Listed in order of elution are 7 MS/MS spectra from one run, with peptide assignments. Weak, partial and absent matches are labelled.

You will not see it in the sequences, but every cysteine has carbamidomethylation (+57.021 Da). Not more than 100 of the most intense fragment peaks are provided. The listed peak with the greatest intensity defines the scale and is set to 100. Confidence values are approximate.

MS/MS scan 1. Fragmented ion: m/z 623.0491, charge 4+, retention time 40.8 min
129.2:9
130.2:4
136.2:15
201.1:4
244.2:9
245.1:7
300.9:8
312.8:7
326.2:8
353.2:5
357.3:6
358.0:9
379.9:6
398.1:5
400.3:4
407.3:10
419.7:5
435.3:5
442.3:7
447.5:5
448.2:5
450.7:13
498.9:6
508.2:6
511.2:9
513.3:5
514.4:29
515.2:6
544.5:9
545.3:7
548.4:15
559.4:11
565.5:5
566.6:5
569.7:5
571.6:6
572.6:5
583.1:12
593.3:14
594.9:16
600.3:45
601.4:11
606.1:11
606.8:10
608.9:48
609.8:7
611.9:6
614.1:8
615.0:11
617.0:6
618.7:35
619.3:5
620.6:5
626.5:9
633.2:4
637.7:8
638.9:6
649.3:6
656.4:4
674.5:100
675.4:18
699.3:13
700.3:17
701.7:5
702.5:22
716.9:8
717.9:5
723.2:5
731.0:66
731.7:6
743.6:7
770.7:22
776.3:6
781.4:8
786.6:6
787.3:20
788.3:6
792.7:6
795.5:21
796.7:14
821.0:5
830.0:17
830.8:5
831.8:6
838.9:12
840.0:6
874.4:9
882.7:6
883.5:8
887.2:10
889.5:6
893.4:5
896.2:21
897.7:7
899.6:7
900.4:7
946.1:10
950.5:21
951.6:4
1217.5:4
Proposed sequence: TREGN[Deamidated]DLYHEMIESNVNKNPK, probability 90%
Peak identities: {"y(2)": 244.2, "y(3)": 358.0, "y(5)": 600.3, "y(6)": 699.3, "y(7)++": 407.3, "y(8)++": 450.7, "y(11)++": 637.7, "y(13)++": 770.7, "y(15)+++": 606.1, "b(5)": 559.4, "b(7)": 787.3, "b(8)": 950.5, "b(9)++": 544.5, "b(10)++": 608.9, "b(11)++": 674.5, "b(12)++": 731.0, "b(14)++": 838.9, "b(15)++": 896.2, "y(8)-NH3": 883.5, "b(14)-H2O++": 830.0, "b(13)++ or y(7)-H2O": 795.5, "prec-H2O++++": 618.7, "imm Y": 136.2, "y(5) isotope": 601.4, "b(7) isotope": 788.3, "b(8) isotope": 951.6}

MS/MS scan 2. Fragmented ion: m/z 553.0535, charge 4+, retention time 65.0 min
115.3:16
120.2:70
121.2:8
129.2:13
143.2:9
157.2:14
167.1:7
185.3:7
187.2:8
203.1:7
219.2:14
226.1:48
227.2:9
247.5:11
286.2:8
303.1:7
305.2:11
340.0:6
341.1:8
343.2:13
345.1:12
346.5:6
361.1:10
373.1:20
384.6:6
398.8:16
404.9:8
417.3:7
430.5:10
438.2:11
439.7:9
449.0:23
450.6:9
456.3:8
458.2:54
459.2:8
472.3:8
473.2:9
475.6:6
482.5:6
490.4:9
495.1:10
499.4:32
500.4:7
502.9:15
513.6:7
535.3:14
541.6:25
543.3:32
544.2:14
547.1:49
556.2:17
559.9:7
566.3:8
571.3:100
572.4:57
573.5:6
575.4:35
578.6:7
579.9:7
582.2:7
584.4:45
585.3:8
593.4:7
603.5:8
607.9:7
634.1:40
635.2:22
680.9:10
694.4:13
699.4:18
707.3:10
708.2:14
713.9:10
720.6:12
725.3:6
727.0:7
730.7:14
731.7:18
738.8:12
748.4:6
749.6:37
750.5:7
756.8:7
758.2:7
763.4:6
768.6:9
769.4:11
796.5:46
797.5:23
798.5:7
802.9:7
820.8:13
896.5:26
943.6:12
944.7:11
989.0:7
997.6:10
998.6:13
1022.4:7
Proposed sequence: RSTILPQFVGITFGVHN[Deamidated]GHK, probability 98%
Peak identities: {"y(3)": 341.1, "y(4)": 456.3, "y(5)": 593.4, "y(7)": 749.6, "y(8)": 896.5, "y(8)++": 449.0, "y(9)": 997.6, "y(9)++": 499.4, "y(10)++": 556.2, "y(11)++": 584.4, "y(12)++": 634.1, "y(13)++": 707.3, "y(15)+++": 547.1, "b(3)": 345.1, "b(4)": 458.2, "b(5)": 571.3, "b(7)": 796.5, "b(7)++": 398.8, "b(8)": 943.6, "y(4)-H2O": 438.2, "b(2)-H2O": 226.1, "a(1) or y(1)-H2O": 129.2, "y(5)-H2O or y(11)-H2O++": 575.4, "imm F": 120.2, "b(4) isotope": 459.2, "y(7) isotope": 750.5, "b(7) isotope": 797.5}

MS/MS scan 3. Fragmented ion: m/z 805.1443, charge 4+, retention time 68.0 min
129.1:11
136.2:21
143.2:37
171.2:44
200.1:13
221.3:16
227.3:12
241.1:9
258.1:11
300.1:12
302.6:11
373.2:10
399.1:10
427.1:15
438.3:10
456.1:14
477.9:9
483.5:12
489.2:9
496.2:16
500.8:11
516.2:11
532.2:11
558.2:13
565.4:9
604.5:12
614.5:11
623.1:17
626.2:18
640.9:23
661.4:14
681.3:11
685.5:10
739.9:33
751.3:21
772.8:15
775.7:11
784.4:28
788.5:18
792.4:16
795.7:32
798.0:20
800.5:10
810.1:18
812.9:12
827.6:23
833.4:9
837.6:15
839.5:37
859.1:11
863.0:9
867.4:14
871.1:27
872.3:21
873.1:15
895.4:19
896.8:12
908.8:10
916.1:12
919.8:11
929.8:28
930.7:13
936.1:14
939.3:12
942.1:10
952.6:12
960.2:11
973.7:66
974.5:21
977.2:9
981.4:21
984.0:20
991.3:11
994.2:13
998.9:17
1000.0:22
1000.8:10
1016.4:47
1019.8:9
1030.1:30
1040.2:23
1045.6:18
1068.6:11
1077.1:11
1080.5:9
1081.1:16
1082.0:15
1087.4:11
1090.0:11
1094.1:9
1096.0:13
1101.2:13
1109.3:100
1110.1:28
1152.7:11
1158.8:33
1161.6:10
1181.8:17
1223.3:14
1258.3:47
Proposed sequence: VASSEEVAQVGTISANGDKEIGEM[Oxidation]IAHAMQK as its M+1 isotope, probability 85% or another sequence or form, probability 15%
Peak identities: {"y(15)++": 837.6, "y(17)++": 929.8, "y(18)++": 973.7, "y(19)++": 1030.1, "y(20)++": 1080.5, "y(21)++": 1109.3, "y(21)+++": 739.9, "y(22)++": 1158.8, "y(24)++": 1258.3, "y(29)+++": 1016.4, "b(2)": 171.2, "b(5)-H2O": 456.1, "a(2)": 143.2}

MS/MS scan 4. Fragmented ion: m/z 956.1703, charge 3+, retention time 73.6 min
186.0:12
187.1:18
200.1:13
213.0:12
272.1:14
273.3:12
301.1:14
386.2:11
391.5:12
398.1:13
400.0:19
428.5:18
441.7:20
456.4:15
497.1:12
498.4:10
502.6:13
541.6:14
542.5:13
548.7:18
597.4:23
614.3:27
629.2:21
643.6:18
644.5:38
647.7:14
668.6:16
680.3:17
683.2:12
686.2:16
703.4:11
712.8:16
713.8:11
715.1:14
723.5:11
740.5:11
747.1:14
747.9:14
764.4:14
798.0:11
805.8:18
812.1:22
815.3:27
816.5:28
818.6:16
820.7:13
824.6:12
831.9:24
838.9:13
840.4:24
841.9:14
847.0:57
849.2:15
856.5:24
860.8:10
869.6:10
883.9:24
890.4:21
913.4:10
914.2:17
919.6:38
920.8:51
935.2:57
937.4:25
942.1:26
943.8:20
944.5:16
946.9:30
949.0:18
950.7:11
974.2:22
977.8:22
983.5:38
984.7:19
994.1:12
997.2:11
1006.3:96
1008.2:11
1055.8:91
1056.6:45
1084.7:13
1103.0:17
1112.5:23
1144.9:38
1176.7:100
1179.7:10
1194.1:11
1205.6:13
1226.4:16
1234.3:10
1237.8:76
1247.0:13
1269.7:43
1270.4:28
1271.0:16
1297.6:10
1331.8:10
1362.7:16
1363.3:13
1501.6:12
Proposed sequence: [Carbamyl]-VGESVEIVGIRPTTTTTVTGVEM[Oxidation]FRK, probability 55% or another sequence or form, probability 45%
Peak identities: {"y(4)": 597.4, "y(8)": 983.5, "y(16)++": 920.8, "y(17)++": 977.8, "y(18)++": 1006.3, "y(19)++": 1055.8, "y(20)++": 1112.5, "y(21)++": 1176.7, "y(22)++": 1226.4, "y(23)++": 1269.7, "y(23)+++": 847.0, "b(2)": 200.1, "b(6)": 644.5, "b(8)": 856.5, "b(9)": 913.4, "a(3)": 301.1, "y(25)++ or b(13)-H2O": 1362.7, "y(8) isotope": 984.7}

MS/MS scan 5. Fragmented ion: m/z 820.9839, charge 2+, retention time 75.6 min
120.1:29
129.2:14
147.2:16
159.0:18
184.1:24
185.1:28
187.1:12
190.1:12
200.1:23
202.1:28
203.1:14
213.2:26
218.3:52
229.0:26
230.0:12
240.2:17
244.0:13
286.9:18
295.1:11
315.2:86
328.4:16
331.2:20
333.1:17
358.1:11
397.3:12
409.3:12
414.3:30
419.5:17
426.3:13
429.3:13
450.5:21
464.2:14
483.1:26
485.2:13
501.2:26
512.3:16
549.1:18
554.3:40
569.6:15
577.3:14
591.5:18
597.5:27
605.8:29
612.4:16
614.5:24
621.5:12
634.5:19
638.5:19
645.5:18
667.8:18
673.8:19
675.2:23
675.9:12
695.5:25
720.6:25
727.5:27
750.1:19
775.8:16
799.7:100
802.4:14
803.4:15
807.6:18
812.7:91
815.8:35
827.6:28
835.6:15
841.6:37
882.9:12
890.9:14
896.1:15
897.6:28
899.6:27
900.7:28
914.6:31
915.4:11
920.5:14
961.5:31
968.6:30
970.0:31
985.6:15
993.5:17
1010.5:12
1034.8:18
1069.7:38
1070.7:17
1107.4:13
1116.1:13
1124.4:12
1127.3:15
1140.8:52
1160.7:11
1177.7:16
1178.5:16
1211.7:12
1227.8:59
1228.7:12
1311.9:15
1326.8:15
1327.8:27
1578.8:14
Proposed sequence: [Carbamyl]-SALVSATKLPEAVIAK, probability 85% or another sequence or form, probability 15%
Peak identities: {"y(1)": 147.2, "y(2)": 218.3, "y(3)": 331.2, "y(7)": 727.5, "y(9)": 968.6, "y(10)": 1069.7, "y(11)": 1140.8, "y(12)": 1227.8, "y(12)++": 614.5, "y(13)": 1326.8, "y(14)++": 720.6, "b(2)": 202.1, "b(3)": 315.2, "b(4)": 414.3, "b(9)": 914.6, "b(12)": 1211.7, "y(1)-H2O": 129.2, "b(2)-H2O": 184.1, "b(6)-H2O": 554.3, "b(9)-NH3": 897.6, "b(10)-H2O": 993.5, "b(5) or y(5)": 501.2, "b(9) isotope": 915.4, "y(10) isotope": 1070.7, "y(12) isotope": 1228.7}

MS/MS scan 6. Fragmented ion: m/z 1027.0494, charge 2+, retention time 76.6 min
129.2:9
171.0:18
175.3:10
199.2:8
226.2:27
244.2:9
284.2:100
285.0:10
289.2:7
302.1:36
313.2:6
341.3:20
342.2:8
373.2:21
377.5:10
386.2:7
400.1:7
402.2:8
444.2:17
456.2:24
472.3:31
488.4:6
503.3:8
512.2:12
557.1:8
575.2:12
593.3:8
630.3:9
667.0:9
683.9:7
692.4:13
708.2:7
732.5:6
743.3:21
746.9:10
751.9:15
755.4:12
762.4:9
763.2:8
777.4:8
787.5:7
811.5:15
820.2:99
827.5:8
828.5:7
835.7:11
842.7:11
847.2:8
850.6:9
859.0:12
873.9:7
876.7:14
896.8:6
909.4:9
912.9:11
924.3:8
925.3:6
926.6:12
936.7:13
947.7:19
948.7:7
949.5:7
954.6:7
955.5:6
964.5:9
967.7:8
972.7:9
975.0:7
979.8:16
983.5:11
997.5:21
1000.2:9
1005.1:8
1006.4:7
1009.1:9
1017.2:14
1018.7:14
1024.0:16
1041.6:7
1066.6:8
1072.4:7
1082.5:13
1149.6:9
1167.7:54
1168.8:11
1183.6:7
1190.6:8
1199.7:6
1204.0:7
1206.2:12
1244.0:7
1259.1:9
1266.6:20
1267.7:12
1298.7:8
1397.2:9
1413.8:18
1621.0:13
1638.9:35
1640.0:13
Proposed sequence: STILPQFVGITFGVHN[Deamidated]GHK, probability 35% or another sequence or form, probability 65%
Peak identities: {"y(2)": 284.2, "y(3)": 341.3, "y(4)": 456.2, "y(5)": 593.3, "y(6)": 692.4, "y(9)": 997.5, "y(11)": 1167.7, "y(12)": 1266.6, "y(13)": 1413.8, "y(15)": 1638.9, "y(15)++": 820.2, "y(18)++": 983.5, "b(3)": 302.1, "b(5)": 512.2, "b(7)": 787.5, "y(1)-H2O": 129.2, "y(11)-H2O": 1149.6, "b(2)-H2O": 171.0, "b(9)-NH3": 926.6, "y(16)++ or b(17)-H2O++": 876.7, "y(11) isotope": 1168.8, "y(12) isotope": 1267.7, "y(15) isotope": 1640.0}

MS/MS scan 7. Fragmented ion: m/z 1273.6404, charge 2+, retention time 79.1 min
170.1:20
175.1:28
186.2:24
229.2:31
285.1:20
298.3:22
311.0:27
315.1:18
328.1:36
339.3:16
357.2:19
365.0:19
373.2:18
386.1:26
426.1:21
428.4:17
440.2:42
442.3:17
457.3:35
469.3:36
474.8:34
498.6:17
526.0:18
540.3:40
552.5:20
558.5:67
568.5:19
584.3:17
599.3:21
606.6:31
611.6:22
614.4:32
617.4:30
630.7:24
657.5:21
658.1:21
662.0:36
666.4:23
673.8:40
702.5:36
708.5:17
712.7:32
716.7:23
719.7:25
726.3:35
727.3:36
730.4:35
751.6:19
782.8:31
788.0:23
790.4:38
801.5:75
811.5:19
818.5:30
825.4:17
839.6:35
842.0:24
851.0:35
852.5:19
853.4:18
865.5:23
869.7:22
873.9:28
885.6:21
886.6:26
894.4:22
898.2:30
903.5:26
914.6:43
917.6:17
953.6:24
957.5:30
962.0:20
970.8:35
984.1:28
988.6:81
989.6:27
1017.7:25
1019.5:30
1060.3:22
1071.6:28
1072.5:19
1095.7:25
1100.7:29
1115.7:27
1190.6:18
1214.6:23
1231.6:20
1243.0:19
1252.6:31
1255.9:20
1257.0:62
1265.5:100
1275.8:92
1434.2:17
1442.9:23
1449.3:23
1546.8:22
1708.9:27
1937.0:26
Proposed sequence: [Carbamyl]-GKVIGIDLGTTNSCVAVMEGTQPR, probability 60% or another sequence or form, probability 40%
Peak identities: {"y(1)": 175.1, "y(5)": 558.5, "y(7)": 818.5, "y(8)": 917.6, "y(9)": 988.6, "b(2)": 229.2, "b(3)": 328.1, "b(5)": 498.6, "b(6)": 611.6, "b(7)": 726.3, "b(8)": 839.6, "b(14)++": 730.4, "b(7)-H2O": 708.5, "b(14)-NH3": 1442.9, "a(8)": 811.5, "y(9) isotope": 989.6}

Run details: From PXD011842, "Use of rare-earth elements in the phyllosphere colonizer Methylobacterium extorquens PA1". The biological material was derived from Methylorubrum extorquens PA1. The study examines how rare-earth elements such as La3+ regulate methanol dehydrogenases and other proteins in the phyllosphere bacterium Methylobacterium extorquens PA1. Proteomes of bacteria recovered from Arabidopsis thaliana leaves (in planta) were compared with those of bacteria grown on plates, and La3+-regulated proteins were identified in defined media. Proteins were proteolysed with trypsin. Precursors were fragmented using HCD; instrument: Orbitrap Fusion. Fragments were measured at unit resolution, so match them within 0.5 m/z.